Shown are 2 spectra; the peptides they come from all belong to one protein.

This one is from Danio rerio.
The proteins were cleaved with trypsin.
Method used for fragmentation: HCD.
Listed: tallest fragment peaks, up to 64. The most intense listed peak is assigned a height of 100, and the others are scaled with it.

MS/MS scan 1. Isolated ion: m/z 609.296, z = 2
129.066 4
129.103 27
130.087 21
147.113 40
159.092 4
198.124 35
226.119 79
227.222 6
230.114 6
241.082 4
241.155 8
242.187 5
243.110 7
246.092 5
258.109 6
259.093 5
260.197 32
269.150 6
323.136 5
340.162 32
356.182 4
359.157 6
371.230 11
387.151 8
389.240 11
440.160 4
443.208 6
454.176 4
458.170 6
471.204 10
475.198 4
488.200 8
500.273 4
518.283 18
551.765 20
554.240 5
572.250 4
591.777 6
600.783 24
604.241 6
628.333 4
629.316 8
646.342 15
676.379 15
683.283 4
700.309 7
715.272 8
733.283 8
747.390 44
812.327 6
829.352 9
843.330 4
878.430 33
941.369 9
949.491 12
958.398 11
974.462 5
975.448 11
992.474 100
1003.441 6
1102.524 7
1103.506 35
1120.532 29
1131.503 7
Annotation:
y1-H2O: 129.103
y1-NH3: 130.087
y1: 147.113
a2: 198.124
b2: 226.119
internal TQ: 230.114
internal EE-H2O: 241.082
y2-H2O: 242.187
internal QN: 243.110
internal NM: 246.092
internal QE: 258.109
internal EE: 259.093
y2: 260.197
b3-NH3: 323.136
b3: 340.162
internal TQE: 359.157
y3-H2O: 371.230
internal QEE: 387.151
y3: 389.240
a4: 443.208
b4-NH3: 454.176
b4: 471.204
internal QNMT: 475.198
internal TQEE: 488.200
y4-H2O: 500.273
y4: 518.283
y9-H2O²⁺: 551.765
b5-H2O: 554.240
b5: 572.250
p-NH3²⁺: 600.783
y5-H2O: 628.333
y5-NH3: 629.316
y5: 646.342
b6-NH3: 683.283
b6: 700.309
y6: 747.390
b7-NH3: 812.327
b7: 829.352
y7: 878.430
b8-NH3: 941.369
b8: 958.398
y8-H2O: 974.462
y8-NH3: 975.448
y8: 992.474
y9-H2O: 1102.524
y9-NH3: 1103.506
y9: 1120.532
Shortlist:
1. PQNMTQEELK - near certain

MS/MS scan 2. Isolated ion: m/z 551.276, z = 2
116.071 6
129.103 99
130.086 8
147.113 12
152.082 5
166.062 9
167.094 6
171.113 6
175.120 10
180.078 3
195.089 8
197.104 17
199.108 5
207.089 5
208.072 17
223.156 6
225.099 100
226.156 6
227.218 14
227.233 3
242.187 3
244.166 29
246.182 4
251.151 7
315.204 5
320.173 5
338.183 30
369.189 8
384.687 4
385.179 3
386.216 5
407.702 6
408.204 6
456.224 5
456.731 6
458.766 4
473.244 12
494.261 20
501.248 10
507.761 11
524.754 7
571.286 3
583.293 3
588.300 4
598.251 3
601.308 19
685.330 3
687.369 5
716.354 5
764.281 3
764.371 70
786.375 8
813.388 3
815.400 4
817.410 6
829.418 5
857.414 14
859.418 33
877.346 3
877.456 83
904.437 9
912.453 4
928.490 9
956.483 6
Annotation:
y1: 175.120
a2: 197.104
b2-H2O: 207.089
internal HL-CO: 223.156
b2: 225.099
internal HL: 251.151
b3-H2O: 320.173
b3: 338.183
y3-NH3: 369.189
y3: 386.216
y4-NH3: 456.224
y4: 473.244
b4: 501.248
y8²⁺: 507.761
y5-H2O: 583.293
y5: 601.308
y6: 764.371
b7: 813.388
y7: 877.456
Shortlist:
1. SHLYQSPNR - near certain

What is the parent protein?
ELAV-like protein (elavl2, A0A2R8S0A2).

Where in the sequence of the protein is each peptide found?
PQNMTQEELK (76-85), SHLYQSPNR (245-253).

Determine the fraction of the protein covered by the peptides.
Coverage by residue: 19 of 389 (5%).